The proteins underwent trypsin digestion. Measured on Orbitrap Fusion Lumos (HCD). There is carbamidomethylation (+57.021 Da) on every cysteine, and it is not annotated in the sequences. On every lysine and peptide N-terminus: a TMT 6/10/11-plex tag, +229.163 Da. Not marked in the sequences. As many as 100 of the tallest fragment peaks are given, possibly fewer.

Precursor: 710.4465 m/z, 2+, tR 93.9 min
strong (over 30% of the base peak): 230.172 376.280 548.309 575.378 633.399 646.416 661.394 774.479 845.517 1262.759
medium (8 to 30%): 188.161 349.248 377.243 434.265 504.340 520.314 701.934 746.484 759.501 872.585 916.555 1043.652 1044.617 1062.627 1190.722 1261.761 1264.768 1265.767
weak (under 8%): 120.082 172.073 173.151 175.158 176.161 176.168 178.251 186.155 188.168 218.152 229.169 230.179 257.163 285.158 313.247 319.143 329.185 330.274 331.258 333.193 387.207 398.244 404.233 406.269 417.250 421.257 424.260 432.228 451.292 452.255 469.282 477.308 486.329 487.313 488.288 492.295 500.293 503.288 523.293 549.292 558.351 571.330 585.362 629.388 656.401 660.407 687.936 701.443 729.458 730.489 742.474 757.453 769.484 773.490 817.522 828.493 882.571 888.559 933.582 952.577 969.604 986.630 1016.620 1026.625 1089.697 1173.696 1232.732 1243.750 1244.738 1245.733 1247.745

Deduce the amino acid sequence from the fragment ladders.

Taking the precursor at m/z 710.4465 with its charge of 2+, we get a neutral mass of 1418.878 Da.

y ions in order from the C-terminus, measured from water plus a proton (19.018):
y1 376.280: +357.262 = K(+229.16)
y2 504.340: +128.060 = Q
y3 575.378: +71.038 = A
y4 646.416: +71.038 = A
y5 759.501: +113.085 = L/I
y6 872.585: +113.084 = L/I
y7 986.630: +114.045 = N
y8 1043.652: +57.022 = G
Last y ion to whole peptide (MH+): 376.23 = F with the terminal +229.16

b ladder, read from the N-terminal end, beginning with a proton (1.007):
b1 377.243: +376.236 = F with the terminal +229.16
b2 434.265: +57.022 = G
b3 548.309: +114.044 = N
b4 661.394: +113.085 = L/I
b5 774.479: +113.085 = L/I
b6 845.517: +71.038 = A
b7 916.555: +71.038 = A
b8 1044.617: +128.062 = Q
Whole peptide (MH+, less water) minus the last b ion: 357.26 = K(+229.16)

The peptide matched here is FGNLLAAQK; its mass is calculated as 1418.865 Da. The masses do not tell L from I, so that choice is not read from the ladders.

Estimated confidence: 0.99
Ion assignments: y1 at 376.280, y2 at 504.340, y3 at 575.378, y4 at 646.416, y5 at 759.501, y6 at 872.585, y7 at 986.630, y8 at 1043.652, b1 at 377.243, b2 at 434.265, b3 at 548.309, b4 at 661.394, b5 at 774.479, b6 at 845.517, b7 at 916.555, b8 at 1044.617, y2-H2O at 486.329, y2-NH3 at 487.313, y3-NH3 at 558.351, y4-NH3 at 629.388, y5-NH3 at 742.474, y7-NH3 at 969.604, y8-NH3 at 1026.625, b5-NH3 at 757.453, b6-NH3 at 828.493, a1 at 349.248, a2 at 406.269, a3 at 520.314, a4 at 633.399, a5 at 746.484, a6 at 817.522, a7 at 888.559, a8 at 1016.620, prec-H2O++ at 701.443, prec-NH3++ at 701.934, internal GN at 172.073, internal GNL at 285.158, internal GNLL at 398.244, imm. F at 120.082, tag ion at 230.172